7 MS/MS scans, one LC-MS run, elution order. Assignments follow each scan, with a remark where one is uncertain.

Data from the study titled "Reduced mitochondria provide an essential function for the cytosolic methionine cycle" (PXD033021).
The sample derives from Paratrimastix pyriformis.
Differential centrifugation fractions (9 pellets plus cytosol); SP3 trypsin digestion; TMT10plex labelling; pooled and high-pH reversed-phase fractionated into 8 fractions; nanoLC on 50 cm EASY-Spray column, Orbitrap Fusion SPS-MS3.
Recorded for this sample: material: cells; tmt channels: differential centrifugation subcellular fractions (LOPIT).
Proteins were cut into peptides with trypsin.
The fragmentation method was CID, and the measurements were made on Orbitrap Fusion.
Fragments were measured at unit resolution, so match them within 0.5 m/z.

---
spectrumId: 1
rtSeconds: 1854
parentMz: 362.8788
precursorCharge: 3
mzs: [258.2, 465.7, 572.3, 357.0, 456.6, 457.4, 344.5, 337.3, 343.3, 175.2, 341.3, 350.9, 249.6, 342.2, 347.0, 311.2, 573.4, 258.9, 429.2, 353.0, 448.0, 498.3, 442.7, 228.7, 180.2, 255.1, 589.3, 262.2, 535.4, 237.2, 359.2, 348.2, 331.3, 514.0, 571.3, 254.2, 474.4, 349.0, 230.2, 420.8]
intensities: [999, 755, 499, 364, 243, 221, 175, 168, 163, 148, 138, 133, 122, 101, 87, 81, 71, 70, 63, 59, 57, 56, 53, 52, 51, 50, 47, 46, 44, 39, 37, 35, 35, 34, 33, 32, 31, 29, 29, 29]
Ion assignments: 175.2 (y1 +R), 262.2 (y2 +S), 359.2 (y3 +P), 258.2 (y4^2+ +R), 344.5 (b1 +[+229.1629]-N), 572.3 (b3 +LD), 341.3 (y3-H2O), 357.0 (parent-H2O^3+), 573.4 (b3 isotope)
Call: [+229.1629]-NLDRPSR
Confidence: fairly confident
Other candidates: none
Modified residues: a TMT 6/10/11-plex tag on the N-terminus
Error: +0.1 ppm
Bonds covered: 5 of 6
Protein's organism: Paratrimastix pyriformis
Neutral mass: 1085.615 Da

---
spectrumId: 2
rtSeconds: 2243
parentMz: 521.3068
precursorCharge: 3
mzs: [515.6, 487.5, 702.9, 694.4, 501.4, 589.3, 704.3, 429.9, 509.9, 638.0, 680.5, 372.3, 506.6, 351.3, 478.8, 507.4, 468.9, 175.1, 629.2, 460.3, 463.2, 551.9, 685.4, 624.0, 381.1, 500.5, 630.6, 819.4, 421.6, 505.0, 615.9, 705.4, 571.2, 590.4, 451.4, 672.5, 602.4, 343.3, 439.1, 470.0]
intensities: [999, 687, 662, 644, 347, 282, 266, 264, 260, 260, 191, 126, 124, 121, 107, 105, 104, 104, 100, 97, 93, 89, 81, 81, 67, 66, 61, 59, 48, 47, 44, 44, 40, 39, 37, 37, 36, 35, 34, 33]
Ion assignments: 175.1 (y1 +R), 460.3 (y4 +TAL), 589.3 (y5 +E), 704.3 (y6 +D), 819.4 (y7 +D), 372.3 (b2^2+ +[+229.1629]-K[+229.1629]R), 429.9 (b3^2+ +D), 487.5 (b4^2+ +D), 551.9 (b5^2+ +E), 602.4 (b6^2+ +T), 638.0 (b7^2+ +A), 694.4 (b8^2+ +L), 685.4 (b8-H2O^2+), 515.6 (parent-H2O^3+), 590.4 (y5 isotope), 705.4 (y6 isotope)
Call: [+229.1629]-K[+229.1629]RDDETALR
Confidence: confident
Other candidates: none
Modified residues: a TMT 6/10/11-plex tag on the N-terminus and a TMT 6/10/11-plex tag on K1
Error: -0.2 ppm
Bonds covered: 7 of 8
Neutral mass: 1560.899 Da

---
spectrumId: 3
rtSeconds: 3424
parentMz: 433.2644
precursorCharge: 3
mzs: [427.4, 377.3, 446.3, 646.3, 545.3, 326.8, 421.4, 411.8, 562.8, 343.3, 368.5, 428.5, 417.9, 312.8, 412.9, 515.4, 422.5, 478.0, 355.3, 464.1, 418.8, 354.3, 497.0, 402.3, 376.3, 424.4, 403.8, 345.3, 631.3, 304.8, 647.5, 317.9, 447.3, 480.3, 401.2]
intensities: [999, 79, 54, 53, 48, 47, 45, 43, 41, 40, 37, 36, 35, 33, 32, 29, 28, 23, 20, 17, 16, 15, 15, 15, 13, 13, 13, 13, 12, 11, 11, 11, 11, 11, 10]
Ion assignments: 446.3 (y4), 545.3 (y5 +V), 646.3 (y6 +T), 343.3 (b1 +[+229.1629]-L), 515.4 (b3 +AT), 377.3 (b5^2+ +HT), 447.3 (y4 isotope), 647.5 (y6 isotope)
Call: [+229.1629]-LATHTVTGLR
Confidence: fairly confident
Other candidates: none
Modified residues: a TMT 6/10/11-plex tag on the N-terminus
Error: -0.2 ppm
Bonds covered: 5 of 9
Protein's organism: Paratrimastix pyriformis
Neutral mass: 1296.771 Da

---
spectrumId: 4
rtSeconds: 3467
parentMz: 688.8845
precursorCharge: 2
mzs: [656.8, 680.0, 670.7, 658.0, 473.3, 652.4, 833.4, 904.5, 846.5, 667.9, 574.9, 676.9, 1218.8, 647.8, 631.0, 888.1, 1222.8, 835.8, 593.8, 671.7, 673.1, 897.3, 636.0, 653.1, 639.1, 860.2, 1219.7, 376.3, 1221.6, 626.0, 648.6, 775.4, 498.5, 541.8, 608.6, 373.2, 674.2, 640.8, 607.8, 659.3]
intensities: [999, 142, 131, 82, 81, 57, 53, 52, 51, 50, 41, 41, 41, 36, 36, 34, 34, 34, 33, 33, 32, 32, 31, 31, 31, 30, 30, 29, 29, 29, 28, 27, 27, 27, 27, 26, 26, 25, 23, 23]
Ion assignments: 376.3 (y1 +K[+229.1629]), 473.3 (y2 +P), 833.4 (b7), 904.5 (b8 +A), 498.5 (b4-H2O), 680.0 (parent-H2O^2+)
Call: [+229.1629]-GAASMGEAPK[+229.1629]
Confidence: tentative
Other candidates: none
Neutral mass: 1375.754 Da

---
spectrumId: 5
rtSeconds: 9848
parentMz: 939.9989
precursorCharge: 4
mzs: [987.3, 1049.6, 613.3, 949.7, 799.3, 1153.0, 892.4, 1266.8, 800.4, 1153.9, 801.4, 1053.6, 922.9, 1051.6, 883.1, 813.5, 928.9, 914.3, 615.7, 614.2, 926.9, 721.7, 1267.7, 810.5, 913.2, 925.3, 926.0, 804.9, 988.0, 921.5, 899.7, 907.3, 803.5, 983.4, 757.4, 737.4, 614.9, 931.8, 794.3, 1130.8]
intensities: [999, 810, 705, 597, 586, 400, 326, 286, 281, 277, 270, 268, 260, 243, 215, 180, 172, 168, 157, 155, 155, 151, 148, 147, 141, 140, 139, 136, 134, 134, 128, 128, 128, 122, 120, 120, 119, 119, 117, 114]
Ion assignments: 613.3 (y6), 799.3 (y7 +W), 983.4 (y9 +AL), 1153.0 (b23^2+), 1266.8 (b25^2+ +PM), 614.2 (y6 isotope), 800.4 (y7 isotope)
Call: [+229.1629]-SGATGPTGSGQVLVALVDAAHQGPMLEALWPAQAAR
Confidence: tentative
Other candidates: none
Neutral mass: 3755.966 Da

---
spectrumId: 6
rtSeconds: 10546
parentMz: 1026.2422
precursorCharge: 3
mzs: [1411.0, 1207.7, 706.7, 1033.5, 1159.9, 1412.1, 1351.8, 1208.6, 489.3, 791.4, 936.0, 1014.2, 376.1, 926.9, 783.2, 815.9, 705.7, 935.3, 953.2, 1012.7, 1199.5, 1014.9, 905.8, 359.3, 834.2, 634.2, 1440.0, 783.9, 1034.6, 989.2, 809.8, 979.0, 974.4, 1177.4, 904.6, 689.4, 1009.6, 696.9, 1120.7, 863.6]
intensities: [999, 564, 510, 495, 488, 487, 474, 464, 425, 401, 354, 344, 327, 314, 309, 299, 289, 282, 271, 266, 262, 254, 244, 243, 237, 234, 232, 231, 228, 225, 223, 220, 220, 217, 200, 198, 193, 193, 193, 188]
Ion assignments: 376.1 (y1 +K[+229.1629]), 489.3 (y2 +L), 689.4 (y4 +SL), 1411.0 (y11), 936.0 (y15^2+), 979.0 (y16^2+ +S), 791.4 (b5), 904.6 (b6 +L), 1033.5 (b7 +E), 1120.7 (b8 +S), 1207.7 (b9 +S), 783.2 (b12^2+ +PNF), 834.2 (b13^2+ +T), 359.3 (y1-NH3), 1034.6 (b7 isotope), 1208.6 (b9 isotope), 1412.1 (y11 isotope)
Call: [+229.1629]-AYQQALESSPNFTPVLNNLASLLK[+229.1629]
Confidence: fairly confident
Other candidates: none
Modified residues: a TMT 6/10/11-plex tag on the N-terminus and a TMT 6/10/11-plex tag on K24
Error: +1.2 ppm
Bonds covered: 10 of 23
Protein's organism: Paratrimastix pyriformis
Neutral mass: 3075.705 Da

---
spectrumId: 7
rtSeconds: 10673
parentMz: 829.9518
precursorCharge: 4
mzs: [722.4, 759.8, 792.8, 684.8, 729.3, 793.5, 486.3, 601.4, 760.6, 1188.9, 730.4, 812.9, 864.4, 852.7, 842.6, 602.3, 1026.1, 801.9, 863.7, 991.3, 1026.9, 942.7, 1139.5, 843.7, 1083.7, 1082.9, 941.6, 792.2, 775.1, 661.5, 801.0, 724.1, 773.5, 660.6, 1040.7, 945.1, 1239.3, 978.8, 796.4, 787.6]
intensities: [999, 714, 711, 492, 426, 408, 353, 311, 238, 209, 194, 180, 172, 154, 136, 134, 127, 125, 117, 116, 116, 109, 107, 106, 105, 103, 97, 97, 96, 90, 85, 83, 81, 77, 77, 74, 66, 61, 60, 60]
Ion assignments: 486.3 (y4), 601.4 (y5 +D), 729.3 (y6 +Q), 842.6 (y7 +L), 941.6 (y8 +V), 1040.7 (y9 +V), 724.1 (b11^2+), 852.7 (b13^2+ +PC[+57.0215]), 1026.1 (b16^2+ +FEA), 1082.9 (b17^2+ +L), 1139.5 (b18^2+ +L), 1188.9 (b19^2+ +V), 773.5 (b5-H2O), 602.3 (y5 isotope), 730.4 (y6 isotope)
Call: [+229.1629]-LPLTHDPLENSPC[+57.0215]FEALLVVLQDPTLR
Confidence: fairly confident
Other candidates: none
Modified residues: a TMT 6/10/11-plex tag on the N-terminus and carbamidomethylation on C13
Error: +1.2 ppm
Bonds covered: 10 of 26
Protein's organism: Paratrimastix pyriformis
Neutral mass: 3315.778 Da